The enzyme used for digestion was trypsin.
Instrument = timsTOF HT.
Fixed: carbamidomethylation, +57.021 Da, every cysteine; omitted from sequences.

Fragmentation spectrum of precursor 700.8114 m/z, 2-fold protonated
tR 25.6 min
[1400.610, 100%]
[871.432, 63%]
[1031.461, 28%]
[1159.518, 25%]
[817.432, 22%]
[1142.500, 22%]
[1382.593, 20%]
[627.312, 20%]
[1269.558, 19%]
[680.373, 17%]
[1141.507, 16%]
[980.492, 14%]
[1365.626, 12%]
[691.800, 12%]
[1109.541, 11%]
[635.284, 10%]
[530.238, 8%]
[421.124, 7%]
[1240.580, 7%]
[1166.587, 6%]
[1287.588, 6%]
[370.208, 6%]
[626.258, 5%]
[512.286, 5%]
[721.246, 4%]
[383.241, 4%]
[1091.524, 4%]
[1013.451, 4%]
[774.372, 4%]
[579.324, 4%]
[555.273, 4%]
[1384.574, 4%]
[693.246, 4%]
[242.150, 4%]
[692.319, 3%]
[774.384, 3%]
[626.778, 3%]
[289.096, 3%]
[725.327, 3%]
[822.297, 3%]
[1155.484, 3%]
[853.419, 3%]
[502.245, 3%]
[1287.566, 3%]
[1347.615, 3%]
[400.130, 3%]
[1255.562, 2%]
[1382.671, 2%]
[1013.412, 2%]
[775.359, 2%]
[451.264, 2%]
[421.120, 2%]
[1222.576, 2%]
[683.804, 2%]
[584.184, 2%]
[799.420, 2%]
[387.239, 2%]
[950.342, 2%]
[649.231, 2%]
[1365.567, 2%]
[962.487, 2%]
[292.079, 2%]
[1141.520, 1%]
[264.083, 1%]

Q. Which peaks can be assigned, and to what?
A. 451.264 = y3; 579.324 = y4; 680.373 = y5; 817.432 = y6; 980.492 = y7; 1109.541 = y8; 555.273 = y8++; 1240.580 = y9; 292.079 = b2; 421.120 = b3; 584.184 = b4; 721.246 = b5; 822.297 = b6; 950.342 = b7; 799.420 = y6-H2O; 962.487 = y7-H2O; 1091.524 = y8-H2O; 1222.576 = y9-H2O; 264.083 = a2; 693.246 = a5; 691.800 = precursor-H2O++; 1400.610 = precursor; 530.238 = int(YHTQ)

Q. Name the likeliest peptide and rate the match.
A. CMEYHTQYLR (99%)

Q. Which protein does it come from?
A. Uncharacterized protein (D1631_12010, A0A3M7TI81), residues 104 to 113; number of other genes with the same peptide: 1.

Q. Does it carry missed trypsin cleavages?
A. Missed cleavages: none.

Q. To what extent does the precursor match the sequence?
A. Against the calculated m/z of 700.8079, the error is +5.0 ppm.